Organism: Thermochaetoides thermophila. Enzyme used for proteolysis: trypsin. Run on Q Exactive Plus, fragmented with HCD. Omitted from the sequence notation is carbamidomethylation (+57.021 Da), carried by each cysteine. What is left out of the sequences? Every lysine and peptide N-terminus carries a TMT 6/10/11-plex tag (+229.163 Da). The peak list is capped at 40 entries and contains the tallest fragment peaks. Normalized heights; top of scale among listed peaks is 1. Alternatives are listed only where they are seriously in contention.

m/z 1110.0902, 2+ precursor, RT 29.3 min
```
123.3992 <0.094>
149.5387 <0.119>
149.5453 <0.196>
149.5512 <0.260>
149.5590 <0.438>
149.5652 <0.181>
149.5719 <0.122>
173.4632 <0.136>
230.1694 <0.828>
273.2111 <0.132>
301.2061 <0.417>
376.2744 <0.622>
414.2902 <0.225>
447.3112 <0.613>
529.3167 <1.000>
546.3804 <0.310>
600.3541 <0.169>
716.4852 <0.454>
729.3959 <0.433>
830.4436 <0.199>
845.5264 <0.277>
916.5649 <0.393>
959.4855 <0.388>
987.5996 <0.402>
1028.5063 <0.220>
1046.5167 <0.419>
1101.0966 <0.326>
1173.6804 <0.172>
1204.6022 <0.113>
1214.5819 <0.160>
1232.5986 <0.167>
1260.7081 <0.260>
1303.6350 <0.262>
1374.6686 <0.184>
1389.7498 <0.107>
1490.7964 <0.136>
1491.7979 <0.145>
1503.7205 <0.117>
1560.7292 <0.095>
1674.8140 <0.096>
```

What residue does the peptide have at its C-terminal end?
That is lysine (K).

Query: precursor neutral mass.
2218.166 Da, found by subtracting 1.00728 from the m/z and multiplying the difference by 2.

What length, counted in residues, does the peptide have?
It contains 17 residues.

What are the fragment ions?
- 376.2744: y1 +K
- 447.3112: y2 +A
- 546.3804: y3 +V
- 716.4852: y5 +GL
- 845.5264: y6 +E
- 916.5649: y7 +A
- 987.5996: y8 +A
- 1173.6804: y9 +W
- 1260.7081: y10 +S
- 1389.7498: y11 +E
- 1490.7964: y12 +T
- 301.2061: b1 +A
- 414.2902: b2 +L
- 529.3167: b3 +D
- 600.3541: b4 +A
- 729.3959: b5 +E
- 830.4436: b6 +T
- 959.4855: b7 +E
- 1046.5167: b8 +S
- 1232.5986: b9 +W
- 1303.6350: b10 +A
- 1374.6686: b11 +A
- 1503.7205: b12 +E
- 1560.7292: b13 +G
- 1028.5063: b8-H2O
- 1214.5819: b9-H2O
- 273.2111: a1
- 1204.6022: a9
- 1101.0966: precursor-H2O++
- 230.1694: intact tag
- 1491.7979: y12 isotope

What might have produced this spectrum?
ALDAETESWAAEGLVAK
Est. probability: 90%

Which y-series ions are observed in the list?
y1, y2, y3, y5, y6, y7, y8, y9, y10, y11 and y12.

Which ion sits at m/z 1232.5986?
The ion observed at m/z 1232.5986 is b9. It represents the first 9 residues (ALDAETESW), charge 1+.

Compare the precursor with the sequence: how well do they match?
-10.3 ppm, based on a calculated m/z of 1110.1016.

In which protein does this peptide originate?
Small conjugating protein ligase-like protein (CTHT_0009500, G0S0C2, Chaetomium thermophilum), residues 270 to 286.